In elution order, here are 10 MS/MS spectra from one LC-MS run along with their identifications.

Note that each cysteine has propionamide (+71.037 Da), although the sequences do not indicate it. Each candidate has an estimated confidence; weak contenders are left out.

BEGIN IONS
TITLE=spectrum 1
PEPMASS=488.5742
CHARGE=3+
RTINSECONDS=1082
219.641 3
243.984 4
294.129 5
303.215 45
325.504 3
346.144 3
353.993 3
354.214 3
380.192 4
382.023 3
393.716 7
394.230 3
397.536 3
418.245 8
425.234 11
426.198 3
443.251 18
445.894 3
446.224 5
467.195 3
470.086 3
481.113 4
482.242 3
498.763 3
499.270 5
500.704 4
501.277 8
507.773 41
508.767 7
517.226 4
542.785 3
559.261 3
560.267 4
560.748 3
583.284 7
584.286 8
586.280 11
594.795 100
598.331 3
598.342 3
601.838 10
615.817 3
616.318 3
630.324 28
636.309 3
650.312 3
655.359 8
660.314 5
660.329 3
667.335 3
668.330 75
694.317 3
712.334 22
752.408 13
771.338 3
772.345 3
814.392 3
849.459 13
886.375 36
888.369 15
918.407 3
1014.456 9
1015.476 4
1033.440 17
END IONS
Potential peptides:
- GAFCEVRPDDKR | firm, 99%
Species: Homo sapiens
Fragment matches:
y9(2+): 594.795
y10(2+): 668.330
y2: 303.215
y8(2+): 507.773
y5: 630.324
y7(2+): 443.251
y9-17(2+): 586.280
y3: 418.245
y6(2+): 393.716
y8-18(2+): 498.763

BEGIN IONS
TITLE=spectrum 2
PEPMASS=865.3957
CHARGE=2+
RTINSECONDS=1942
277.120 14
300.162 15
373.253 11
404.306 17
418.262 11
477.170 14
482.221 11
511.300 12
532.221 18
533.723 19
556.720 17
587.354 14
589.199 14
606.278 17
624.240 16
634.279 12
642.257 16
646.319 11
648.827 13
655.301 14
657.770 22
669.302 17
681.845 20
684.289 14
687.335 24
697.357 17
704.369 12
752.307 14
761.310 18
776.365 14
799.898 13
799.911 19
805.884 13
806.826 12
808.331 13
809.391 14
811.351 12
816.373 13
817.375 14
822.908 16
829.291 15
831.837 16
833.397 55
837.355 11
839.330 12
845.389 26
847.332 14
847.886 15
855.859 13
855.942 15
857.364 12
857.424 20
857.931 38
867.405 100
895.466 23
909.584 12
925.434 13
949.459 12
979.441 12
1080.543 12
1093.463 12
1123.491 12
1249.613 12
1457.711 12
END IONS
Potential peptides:
- M(ox)SQNFHTSYAETLGK | good, 90%
Species: Homo sapiens
Fragment matches:
b9(2+): 556.720
b5: 624.240
b4: 477.170
y4: 418.262

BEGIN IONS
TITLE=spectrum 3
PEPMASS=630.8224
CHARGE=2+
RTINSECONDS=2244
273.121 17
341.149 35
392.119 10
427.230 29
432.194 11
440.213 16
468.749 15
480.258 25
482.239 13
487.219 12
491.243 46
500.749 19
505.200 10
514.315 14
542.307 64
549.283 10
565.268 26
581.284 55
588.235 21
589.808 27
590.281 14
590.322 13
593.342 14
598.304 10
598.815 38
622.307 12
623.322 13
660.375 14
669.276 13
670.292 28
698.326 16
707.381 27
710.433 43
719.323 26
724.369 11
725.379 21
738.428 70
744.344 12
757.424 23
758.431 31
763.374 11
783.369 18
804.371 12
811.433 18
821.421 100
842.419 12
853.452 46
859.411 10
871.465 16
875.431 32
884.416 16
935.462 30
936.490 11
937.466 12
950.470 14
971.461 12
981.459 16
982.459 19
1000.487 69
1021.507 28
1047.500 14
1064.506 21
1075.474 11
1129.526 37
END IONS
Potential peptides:
- TGNIRPVDM(ox)EI | firm, 99%
Species: Homo sapiens
Fragment matches:
b7: 738.428
b9: 1000.487
b5: 542.307
b8: 853.452
a7: 710.433
prec-64(2+): 598.815
b10: 1129.526
y7: 875.431
b8(2+): 427.230
y6: 719.323
b10(2+): 565.268
internal PVDM(ox)E: 588.235
b9(2+): 500.749
y7-64: 811.433
b3: 273.121
prec-17(2+): 622.307
b9-64: 936.490
y4-18: 505.200

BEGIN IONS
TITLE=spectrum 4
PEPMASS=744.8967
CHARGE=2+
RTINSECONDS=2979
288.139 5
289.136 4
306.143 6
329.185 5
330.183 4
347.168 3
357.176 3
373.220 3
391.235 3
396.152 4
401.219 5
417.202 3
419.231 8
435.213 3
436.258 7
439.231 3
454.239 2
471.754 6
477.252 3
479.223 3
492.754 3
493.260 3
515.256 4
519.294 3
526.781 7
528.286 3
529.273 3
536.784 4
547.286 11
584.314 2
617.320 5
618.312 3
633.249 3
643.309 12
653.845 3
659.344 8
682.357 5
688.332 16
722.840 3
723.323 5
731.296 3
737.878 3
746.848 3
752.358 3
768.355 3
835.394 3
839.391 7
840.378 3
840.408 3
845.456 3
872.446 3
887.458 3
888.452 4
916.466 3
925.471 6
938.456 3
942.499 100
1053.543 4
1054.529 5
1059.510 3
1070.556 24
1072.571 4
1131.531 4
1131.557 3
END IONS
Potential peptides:
- FASLQPVSNQIER | good, 90%
Species: Homo sapiens
Fragment matches:
y8: 942.499
y9: 1070.556
b5: 547.286
y5: 659.344
b4: 419.231
y9-18(2+): 526.781
y8-17: 925.471
y8(2+): 471.754
b3: 306.143
b10-18: 1054.529
b3-18: 288.139
b4-18: 401.219
y9-17: 1053.543
a4: 391.235
b5-18: 529.273
a5: 519.294
y7: 845.456

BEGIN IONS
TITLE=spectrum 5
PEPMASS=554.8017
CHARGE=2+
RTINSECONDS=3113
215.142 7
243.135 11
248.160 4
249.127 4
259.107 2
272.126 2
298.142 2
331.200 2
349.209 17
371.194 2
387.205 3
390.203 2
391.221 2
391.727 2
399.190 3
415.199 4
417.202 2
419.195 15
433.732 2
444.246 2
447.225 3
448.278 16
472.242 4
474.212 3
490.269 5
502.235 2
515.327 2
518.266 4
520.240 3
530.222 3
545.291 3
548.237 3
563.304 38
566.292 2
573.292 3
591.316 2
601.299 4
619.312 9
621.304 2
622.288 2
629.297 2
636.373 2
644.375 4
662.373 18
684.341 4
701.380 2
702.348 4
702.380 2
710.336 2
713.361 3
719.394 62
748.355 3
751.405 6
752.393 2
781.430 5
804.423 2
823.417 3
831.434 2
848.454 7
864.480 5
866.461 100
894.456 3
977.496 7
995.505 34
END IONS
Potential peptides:
- IEFGVDVTTK | firm, 99%
Species: Homo sapiens
Fragment matches:
y8: 866.461
y7: 719.394
y5: 563.304
y9: 995.505
y6: 662.373
y3: 349.209
y4: 448.278
internal FGVD: 419.195
b2: 243.135
y9-18: 977.496
a2: 215.142
y8-18: 848.454
y2: 248.160
y5-18: 545.291
b4: 447.225
y3-18: 331.200
b3: 390.203
internal GVD: 272.126
y7-18: 701.380
internal GVDV: 371.194
y8(2+): 433.732

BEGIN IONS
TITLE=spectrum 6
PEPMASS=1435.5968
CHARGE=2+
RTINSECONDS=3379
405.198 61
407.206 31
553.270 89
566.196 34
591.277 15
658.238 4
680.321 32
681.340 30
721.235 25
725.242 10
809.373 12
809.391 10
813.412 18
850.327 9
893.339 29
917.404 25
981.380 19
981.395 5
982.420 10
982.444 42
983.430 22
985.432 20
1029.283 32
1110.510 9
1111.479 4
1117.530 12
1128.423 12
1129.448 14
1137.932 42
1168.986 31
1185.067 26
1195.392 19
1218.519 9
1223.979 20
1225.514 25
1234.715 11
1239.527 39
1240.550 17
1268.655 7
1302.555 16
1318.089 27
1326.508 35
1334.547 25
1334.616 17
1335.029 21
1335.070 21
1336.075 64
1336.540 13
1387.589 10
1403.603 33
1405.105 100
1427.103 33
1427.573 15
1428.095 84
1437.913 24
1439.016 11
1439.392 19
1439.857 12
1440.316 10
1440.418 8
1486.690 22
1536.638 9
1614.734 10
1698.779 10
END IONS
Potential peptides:
- TTPQYM(ox)ENM(ox)EQVFEQCQQFEEK | good, 90%
Species: Homo sapiens
Fragment matches:
y3: 405.198
y9: 1239.527
prec-17(2+): 1427.103
prec-64(2+): 1403.603
y5: 680.321
y20(2+): 1334.547
y20-64(2+): 1302.555
b5: 591.277
b9: 1128.423
y7: 982.420
b7-17: 850.327
b8: 981.395

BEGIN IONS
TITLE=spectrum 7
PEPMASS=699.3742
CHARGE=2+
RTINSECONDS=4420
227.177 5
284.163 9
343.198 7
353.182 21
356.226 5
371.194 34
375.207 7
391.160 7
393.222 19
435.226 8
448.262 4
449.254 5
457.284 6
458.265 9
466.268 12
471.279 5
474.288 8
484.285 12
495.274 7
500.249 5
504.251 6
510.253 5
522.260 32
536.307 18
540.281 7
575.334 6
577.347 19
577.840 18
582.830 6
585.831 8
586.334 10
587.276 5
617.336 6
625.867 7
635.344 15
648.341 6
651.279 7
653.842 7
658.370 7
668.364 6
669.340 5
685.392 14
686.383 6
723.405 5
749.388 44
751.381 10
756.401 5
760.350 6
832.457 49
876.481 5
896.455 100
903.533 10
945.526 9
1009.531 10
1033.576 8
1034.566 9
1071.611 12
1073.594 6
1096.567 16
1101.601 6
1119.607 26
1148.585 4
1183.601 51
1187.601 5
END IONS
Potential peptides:
- TLSSIFNIEM(ox)VK | firm, 99%
Species: Homo sapiens
Fragment matches:
y7: 896.455
y10: 1183.601
y7-64: 832.457
y6: 749.388
b4-18: 371.194
y4: 522.260
y10-64: 1119.607
y3: 393.222
y9: 1096.567
y5: 635.344
y6-64: 685.392
b5-18: 484.285
y8: 1009.531
b3-18: 284.163
internal SSIF: 435.226
y3-18: 375.207
y9-17(2+): 540.281
y4-18: 504.251
y5-18: 617.336
b8: 876.481

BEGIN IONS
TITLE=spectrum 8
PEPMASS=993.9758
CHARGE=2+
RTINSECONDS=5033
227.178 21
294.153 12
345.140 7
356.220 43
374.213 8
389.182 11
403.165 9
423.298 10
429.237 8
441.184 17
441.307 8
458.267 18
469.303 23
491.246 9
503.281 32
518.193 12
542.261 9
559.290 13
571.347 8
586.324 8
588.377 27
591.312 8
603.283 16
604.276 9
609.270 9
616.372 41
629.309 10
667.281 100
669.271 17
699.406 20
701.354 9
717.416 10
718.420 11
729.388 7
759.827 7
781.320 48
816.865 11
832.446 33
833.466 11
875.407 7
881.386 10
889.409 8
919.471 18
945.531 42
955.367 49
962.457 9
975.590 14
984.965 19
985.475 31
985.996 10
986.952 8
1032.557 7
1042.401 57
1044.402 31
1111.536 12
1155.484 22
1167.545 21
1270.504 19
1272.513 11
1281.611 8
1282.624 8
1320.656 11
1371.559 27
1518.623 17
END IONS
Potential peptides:
- LLELFTDLSCNPEM(ox)M(ox)K | firm, 99%
Species: Homo sapiens
Fragment matches:
y5: 667.281
y8: 1042.401
y7: 955.367
y6: 781.320
b3: 356.220
b8: 945.531
b5: 616.372
b7: 832.446
prec-18(2+) iso1: 985.475
y11: 1371.559
a5: 588.377
b4: 469.303
y9: 1155.484
b2: 227.178
b6-18: 699.406
y10: 1270.504
prec-18(2+): 984.965
y3: 441.184
y12: 1518.623
y5-64: 603.283
y2: 294.153
b11: 1320.656
b6: 717.416
a4: 441.307
b9: 1032.557
y12(2+): 759.827

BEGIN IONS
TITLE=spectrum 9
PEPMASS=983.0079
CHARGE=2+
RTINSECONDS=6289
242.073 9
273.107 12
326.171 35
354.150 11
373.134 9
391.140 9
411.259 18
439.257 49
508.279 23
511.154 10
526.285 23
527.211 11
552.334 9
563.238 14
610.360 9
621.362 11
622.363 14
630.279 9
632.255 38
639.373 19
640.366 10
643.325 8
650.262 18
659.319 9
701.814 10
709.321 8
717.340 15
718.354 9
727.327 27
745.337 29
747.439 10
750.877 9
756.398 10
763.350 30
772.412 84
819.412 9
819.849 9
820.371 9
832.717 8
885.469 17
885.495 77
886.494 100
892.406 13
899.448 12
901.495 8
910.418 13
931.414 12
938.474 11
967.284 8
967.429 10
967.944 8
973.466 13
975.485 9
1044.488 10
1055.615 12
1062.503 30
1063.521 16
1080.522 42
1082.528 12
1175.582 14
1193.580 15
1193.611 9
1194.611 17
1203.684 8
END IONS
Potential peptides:
- SSTDTASIFGIIPDIISLD | good, 90%
Species: Homo sapiens
Fragment matches:
y7: 772.412
y8: 885.495
internal IIPD: 439.257
b11: 1080.522
b7-18: 632.255
internal IPD: 326.171
b8: 763.350
b11-18: 1062.503
b8-18: 745.337
internal PDIIS: 526.285
internal PDIISL: 639.373
b7: 650.262
b6: 563.238
b9: 910.418
b9-18: 892.406
y10: 1055.615
b10: 967.429
b4-18: 373.134
b12: 1193.611

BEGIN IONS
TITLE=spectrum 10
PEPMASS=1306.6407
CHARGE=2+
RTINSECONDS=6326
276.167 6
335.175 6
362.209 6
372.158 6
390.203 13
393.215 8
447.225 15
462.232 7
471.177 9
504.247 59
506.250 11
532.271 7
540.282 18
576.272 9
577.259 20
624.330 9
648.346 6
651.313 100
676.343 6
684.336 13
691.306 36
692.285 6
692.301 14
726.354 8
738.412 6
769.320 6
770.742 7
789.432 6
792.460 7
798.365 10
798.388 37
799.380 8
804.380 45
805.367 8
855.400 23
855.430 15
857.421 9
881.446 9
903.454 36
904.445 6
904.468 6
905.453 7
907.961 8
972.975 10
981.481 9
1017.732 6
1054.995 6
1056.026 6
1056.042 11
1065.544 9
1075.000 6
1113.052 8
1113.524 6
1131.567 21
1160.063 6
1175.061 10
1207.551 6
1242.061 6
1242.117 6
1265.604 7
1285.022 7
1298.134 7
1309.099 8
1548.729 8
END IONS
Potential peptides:
- (ac)-SFLGGFFGPICEIDIVLNDGETR | firm, 99%
Species: Homo sapiens
Fragment matches:
b6: 651.313
b5: 504.247
y7: 804.380
b7: 798.388
y6: 691.306
y8: 903.454
b8: 855.400
y10: 1131.567
y5: 577.259
b4: 447.225
b3: 390.203
y17-17(2+): 972.975
y17(2+): 981.481
b10: 1065.544
y16(2+): 907.961
y4: 462.232
prec-17(2+): 1298.134
y2: 276.167
y21-17(2+): 1160.063
y22(2+): 1242.117
a3: 362.209

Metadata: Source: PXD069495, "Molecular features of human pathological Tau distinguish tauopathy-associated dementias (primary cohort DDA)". The sample was sourced from Homo sapiens. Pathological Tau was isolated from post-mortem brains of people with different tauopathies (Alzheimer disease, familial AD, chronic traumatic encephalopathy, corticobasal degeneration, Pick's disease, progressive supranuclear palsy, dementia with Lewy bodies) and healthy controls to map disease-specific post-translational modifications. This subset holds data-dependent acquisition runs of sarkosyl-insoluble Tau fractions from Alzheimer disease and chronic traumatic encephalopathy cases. Proteins were subjected to digestion with trypsin. The mass spectrometer was timsTOF Pro.